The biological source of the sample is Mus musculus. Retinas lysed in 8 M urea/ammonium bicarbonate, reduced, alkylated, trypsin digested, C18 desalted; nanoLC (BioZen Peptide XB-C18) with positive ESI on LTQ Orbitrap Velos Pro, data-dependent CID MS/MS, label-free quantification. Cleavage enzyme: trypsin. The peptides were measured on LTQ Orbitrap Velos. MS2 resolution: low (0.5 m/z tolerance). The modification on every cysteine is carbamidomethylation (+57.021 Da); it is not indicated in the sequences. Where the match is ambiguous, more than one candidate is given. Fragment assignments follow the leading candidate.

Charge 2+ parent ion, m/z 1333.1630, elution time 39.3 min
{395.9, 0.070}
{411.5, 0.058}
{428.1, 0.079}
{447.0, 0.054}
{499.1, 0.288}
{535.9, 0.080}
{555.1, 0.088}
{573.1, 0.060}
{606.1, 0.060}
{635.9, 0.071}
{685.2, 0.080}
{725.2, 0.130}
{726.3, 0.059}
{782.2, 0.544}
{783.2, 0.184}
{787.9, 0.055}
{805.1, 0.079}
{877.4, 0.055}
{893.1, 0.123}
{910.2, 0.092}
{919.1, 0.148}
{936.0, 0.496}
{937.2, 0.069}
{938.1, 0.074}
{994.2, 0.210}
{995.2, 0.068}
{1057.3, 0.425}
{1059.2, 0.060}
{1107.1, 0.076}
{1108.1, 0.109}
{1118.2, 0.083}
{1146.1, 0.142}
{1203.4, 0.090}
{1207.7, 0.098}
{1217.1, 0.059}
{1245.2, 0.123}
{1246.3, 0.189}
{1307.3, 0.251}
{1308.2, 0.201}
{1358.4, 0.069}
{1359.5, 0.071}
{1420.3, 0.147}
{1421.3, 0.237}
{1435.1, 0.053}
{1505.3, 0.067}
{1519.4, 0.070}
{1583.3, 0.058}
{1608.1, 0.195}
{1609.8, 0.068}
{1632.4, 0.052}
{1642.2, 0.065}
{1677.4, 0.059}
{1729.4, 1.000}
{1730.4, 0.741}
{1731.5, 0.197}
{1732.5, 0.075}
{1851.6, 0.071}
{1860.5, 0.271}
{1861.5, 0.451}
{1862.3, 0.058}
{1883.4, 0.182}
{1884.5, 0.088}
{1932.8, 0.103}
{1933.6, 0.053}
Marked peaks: 428.1 (y4), 499.1 (y5), 725.2 (y7), 782.2 (y8), 910.2 (y9), 1057.3 (y10), 1307.3 (y12), 1420.3 (y13), 1519.4 (y14), 1632.4 (y15), 1860.5 (y17), 1207.7 (y24++), 805.1 (b9), 936.0 (b10), 1146.1 (b12), 1245.2 (b13), 1358.4 (b14), 893.1 (y9-NH3), 1203.4 (y11-NH3), 787.9 (b9-NH3), 919.1 (b10-NH3), 1118.2 (a12), 726.3 (y7 isotope), 783.2 (y8 isotope), 937.2 (b10 isotope), 1308.2 (y12 isotope), 1359.5 (b14 isotope)
Possible sequences:
1. HNPGGPSSAMPLVLSYFQGPEAGPVR (very high, 99%)
Modifications: none
Molecular formula: C119H181N33O35S
Calculated monoisotopic mass: 2664.3119 Da
Error: -0.2 ppm
Cleavages seen: 13 of 25
Protein: Retinol-binding protein 3 (Rbp3, P49194)
Location: 478-503
Organism: Mus musculus